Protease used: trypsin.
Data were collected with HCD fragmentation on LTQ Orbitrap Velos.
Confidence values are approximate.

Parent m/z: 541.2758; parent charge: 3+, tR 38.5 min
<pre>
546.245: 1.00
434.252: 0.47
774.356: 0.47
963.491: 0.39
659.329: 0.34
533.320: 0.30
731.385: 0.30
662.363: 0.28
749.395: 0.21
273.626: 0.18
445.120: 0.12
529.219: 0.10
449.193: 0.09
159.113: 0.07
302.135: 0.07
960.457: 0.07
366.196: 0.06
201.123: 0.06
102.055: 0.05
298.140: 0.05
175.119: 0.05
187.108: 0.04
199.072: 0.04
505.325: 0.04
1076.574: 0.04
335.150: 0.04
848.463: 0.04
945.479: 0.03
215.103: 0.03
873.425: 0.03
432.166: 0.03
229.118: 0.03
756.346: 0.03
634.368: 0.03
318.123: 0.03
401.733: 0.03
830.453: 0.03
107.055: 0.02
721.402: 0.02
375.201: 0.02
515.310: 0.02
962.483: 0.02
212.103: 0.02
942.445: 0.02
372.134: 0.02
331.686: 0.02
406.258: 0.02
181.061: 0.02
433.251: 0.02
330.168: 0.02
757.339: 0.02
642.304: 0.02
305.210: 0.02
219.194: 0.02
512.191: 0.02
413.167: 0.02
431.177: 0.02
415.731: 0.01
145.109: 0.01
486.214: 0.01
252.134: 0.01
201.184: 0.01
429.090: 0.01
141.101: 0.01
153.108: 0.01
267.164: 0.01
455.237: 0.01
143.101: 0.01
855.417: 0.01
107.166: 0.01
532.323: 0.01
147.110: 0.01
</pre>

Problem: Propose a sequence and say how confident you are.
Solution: [iTRAQ8plex]-EVESVDLPNC[Carbamidomethyl]R - 99%

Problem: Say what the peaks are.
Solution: 102.055 immonium E, 159.113 int. SV-28, 175.119 y1, 187.108 int. SV, 201.123 int. VE-28, 212.103 int. PN, 215.103 int. VD, 229.118 int. VE, 273.626 y4^2+, 302.135 int. SVD, 305.210 cleaved tag, 318.123 y2-17, 330.168 y5^2+, 335.150 y2, 372.134 int. PNC[Carbamidomethyl], 406.258 a1, 431.177 y3-18, 432.166 y3-17, 434.252 b1, 449.193 y3, 505.325 a2, 515.310 b2-18, 529.219 y4-17, 533.320 b2, 546.245 y4, 634.368 a3, 642.304 y5-17, 659.329 y5, 662.363 b3, 721.402 a4, 731.385 b4-18, 749.395 b4, 756.346 y6-18, 757.339 y6-18 iso1, 774.356 y6, 830.453 b5-18, 848.463 b5, 855.417 y7-18, 873.425 y7, 942.445 y8-18, 945.479 b6-18, 960.457 y8, 963.491 b6, 1076.574 b7

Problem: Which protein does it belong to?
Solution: Serum paraoxonase/arylesterase 2 (Pon2, Q6AXM8, Rattus norvegicus), residues 33 to 43.

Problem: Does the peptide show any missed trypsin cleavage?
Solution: There are none.

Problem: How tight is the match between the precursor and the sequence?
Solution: The error is -1.8 ppm relative to the theoretical m/z of 541.2768.

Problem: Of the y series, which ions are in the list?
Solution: y1, y2, y3, y4, y5, y6, y7 and y8.